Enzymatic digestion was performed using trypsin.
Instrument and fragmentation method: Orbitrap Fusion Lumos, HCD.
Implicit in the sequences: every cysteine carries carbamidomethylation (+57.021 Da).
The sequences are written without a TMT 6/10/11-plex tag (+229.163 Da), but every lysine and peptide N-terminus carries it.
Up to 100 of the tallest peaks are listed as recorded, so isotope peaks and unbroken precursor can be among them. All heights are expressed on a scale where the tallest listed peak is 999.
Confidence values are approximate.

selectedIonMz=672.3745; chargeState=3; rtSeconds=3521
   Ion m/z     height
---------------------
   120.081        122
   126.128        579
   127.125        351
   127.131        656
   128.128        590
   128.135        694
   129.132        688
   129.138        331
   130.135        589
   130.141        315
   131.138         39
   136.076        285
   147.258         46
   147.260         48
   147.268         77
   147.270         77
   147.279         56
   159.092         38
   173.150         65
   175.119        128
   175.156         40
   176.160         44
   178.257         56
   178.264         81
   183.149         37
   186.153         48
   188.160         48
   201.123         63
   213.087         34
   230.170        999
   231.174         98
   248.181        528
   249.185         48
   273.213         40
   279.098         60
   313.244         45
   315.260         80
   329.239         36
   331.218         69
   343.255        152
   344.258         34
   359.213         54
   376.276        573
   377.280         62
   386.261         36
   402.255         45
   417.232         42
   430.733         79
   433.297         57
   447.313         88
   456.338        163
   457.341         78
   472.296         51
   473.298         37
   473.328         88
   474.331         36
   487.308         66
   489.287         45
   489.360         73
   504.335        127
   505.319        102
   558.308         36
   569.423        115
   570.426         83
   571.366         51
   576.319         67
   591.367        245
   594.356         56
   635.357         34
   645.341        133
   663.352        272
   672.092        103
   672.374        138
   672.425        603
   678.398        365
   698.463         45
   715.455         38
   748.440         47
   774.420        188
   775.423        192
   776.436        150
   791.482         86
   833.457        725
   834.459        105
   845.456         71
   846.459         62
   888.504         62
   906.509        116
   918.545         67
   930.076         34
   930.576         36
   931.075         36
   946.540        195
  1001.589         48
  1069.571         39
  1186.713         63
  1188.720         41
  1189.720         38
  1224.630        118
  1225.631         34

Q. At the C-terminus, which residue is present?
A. Lysine, i.e. K.

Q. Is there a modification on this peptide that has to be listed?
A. No reportable modification.

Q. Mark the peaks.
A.
126.128: reporter
127.125: reporter
127.131: reporter
128.128: reporter
128.135: reporter
129.132: reporter
129.138: reporter
130.135: reporter
130.141: reporter
131.138: reporter
136.076: imm Y
201.123: int. SL
230.170: whole tag
231.174: whole tag M+1
279.098: int. YD
331.218: b1
376.276: y1
377.280: y1 M+1
402.255: b2
487.308: y2-NH3
489.287: b3
504.335: y2
558.308: b4-H2O
576.319: b4
591.367: y3
635.357: a5
645.341: b5-H2O
663.352: b5
672.374: precursor^3
678.398: y4
748.440: a6
776.436: b6
791.482: y5
833.457: b7
834.459: b7 M+1
888.504: y6-H2O
906.509: y6
918.545: a8
946.540: b8
1069.571: y7
1224.630: b10
1225.631: b10 M+1

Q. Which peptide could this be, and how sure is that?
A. TASSSLGLYDLSSQK, 99%